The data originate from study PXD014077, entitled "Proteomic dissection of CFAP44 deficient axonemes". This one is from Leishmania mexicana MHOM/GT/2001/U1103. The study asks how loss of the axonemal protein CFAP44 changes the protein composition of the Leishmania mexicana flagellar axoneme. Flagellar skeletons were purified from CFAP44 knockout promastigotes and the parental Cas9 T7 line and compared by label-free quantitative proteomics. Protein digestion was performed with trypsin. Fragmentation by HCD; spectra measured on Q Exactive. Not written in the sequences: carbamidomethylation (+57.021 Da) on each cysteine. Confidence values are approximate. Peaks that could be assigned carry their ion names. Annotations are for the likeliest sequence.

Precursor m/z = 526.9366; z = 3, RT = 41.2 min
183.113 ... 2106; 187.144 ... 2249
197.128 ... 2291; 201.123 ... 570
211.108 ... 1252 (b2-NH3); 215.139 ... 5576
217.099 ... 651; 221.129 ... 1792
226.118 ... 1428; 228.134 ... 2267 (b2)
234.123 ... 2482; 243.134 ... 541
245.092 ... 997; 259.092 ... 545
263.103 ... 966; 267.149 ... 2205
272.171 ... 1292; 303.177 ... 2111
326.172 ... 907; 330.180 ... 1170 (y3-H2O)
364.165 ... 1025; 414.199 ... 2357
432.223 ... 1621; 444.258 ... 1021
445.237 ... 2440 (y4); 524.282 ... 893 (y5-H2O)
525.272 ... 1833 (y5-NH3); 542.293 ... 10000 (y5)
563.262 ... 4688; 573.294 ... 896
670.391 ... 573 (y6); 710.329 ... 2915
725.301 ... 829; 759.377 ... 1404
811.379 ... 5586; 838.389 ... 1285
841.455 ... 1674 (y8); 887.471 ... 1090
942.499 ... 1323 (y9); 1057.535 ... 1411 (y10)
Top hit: LNFFDTGNKPPSNK, probability 0.99
PTMs: none | Calculated monoisotopic mass: 1577.7838 Da | Bonds covered: 7 of 13 | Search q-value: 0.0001 | Protein: Nucleolar protein 56 (LMXM_10_0210, E9AN29) | Measured neutral mass: 1577.788 Da | Order not shown by the fragments: L1-N2, G7-N8, P11-K14